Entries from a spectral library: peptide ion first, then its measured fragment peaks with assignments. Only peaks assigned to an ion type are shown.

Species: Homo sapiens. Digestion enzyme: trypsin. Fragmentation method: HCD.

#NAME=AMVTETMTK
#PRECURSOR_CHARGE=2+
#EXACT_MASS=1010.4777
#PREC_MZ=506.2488
m/z	RelativeIntensity	Annotation
129.103	12	y1-18
130.087	4	y1-17
147.114	9	y1
173.129	8	int VT-28
175.091	78	a2
183.113	2	int VT-18
201.125	8	int VT
203.086	59	b2
203.102	2	int TE-28
203.122	10	int MV-28
213.087	2	int TE-18
230.151	4	y2-18
231.098	4	int TE
231.118	2	int MV
248.162	17	y2
302.154	3	b3
314.135	5	int TET-18
332.148	7	int TET
334.144	2	int TMT
379.203	12	y3
396.204	2	y7-18^2
431.216	2	int VTET
463.186	3	int TETM
480.251	25	y4
591.281	5	y5-18
609.295	20	y5
692.330	6	y6-18
710.342	91	y6
791.402	12	y7-18
809.411	100	y7
940.449	2	y8
ID confidence: 0.99

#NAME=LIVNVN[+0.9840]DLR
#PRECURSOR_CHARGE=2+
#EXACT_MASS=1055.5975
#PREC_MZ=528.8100
m/z	RelativeIntensity	Annotation
158.092	6	y1-17
175.119	27	y1
185.165	12	int IV-28
186.124	5	int VN-28
199.180	66	a2
213.160	6	int IV
214.118	10	int VN
227.175	31	b2
271.176	9	y2-17
288.203	62	y2
403.230	12	y3
518.258	9	y4
617.324	15	y5
731.367	48	y6
813.406	5	y7-17
830.436	100	y7
ID confidence: 0.90

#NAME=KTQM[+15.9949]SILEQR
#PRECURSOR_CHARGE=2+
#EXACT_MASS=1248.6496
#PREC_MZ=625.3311
m/z	RelativeIntensity	Annotation
158.092	2	y1-17
175.119	10	y1
212.139	4	b2-18
215.138	3	int LE-28
230.112	8	int TQ
230.149	4	b2
243.134	2	int LE
286.151	3	y2-17
303.177	41	y2
432.219	13	y3
441.245	2	b4-64
501.754	8	y8-18^2
528.281	2	y4-17
545.305	23	y4
561.280	3	y9^2
593.331	100	precursor-64^2
616.326	22	precursor-18^2
616.824	38	precursor-17^2
658.384	9	y5
705.355	7	b6
745.419	27	y6
828.457	15	y7-64
892.455	18	y7
947.479	9	b8
956.511	20	y8-64
1020.515	15	y8
1057.558	25	y9-64
1121.563	21	y9
ID confidence: 0.99